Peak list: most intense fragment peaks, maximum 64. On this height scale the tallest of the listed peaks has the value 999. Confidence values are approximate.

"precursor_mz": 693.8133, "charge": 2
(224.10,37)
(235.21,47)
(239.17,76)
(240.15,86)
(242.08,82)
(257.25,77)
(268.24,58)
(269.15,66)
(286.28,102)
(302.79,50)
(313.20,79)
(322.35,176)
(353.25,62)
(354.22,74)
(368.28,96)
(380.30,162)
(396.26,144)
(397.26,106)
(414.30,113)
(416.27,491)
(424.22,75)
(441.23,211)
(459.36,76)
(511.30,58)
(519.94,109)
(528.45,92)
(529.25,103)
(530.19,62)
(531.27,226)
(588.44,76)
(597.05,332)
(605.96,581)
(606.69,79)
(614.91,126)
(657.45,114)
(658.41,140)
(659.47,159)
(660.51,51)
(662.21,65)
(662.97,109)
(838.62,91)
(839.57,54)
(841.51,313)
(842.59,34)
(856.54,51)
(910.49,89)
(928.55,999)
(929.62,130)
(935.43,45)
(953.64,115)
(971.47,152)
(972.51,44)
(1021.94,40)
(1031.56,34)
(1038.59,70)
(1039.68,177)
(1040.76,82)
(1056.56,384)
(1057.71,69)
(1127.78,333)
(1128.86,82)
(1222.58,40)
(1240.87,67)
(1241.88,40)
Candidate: TGTAQSFYDGPDK
Est. probability: 99%
Modifications: none; Molecular formula: C60H87N15O23; Monoisotopic mass: 1385.6099 Da; Backbone bonds with an ion: 7 of 12; Source protein: Penicillin-binding protein 2A (pbpA, P54488); Neutral mass: 1385.612 Da; Order not fixed by the main ion series: T1-G2, F7-Y8, G10-K13
Peak annotations: 416.27: y4 | 531.27: y5 | 841.51: y7 | 928.55: y8 | 1056.56: y9 | 1127.78: y10 | 614.91: y11++ | 459.36: b5 | 856.54: b8 | 971.47: b9 | 910.49: y8-H2O | 1038.59: y9-H2O | 519.94: y9-H2O++ | 605.96: y11-H2O++ | 242.08: b3-H2O | 313.20: b4-H2O | 441.23: b5-H2O | 528.45: b6-H2O | 1222.58: b12-H2O | 842.59: y7 iso1 | 929.62: y8 iso1 | 972.51: b9 iso1 | 1057.71: y9 iso1 | 1128.86: y10 iso1

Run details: Sample species: Bacillus subtilis subsp. subtilis str. 168. Digestion: trypsin. These spectra were measured on Q Exactive Plus. Expect fragment mass errors of up to 0.5 m/z.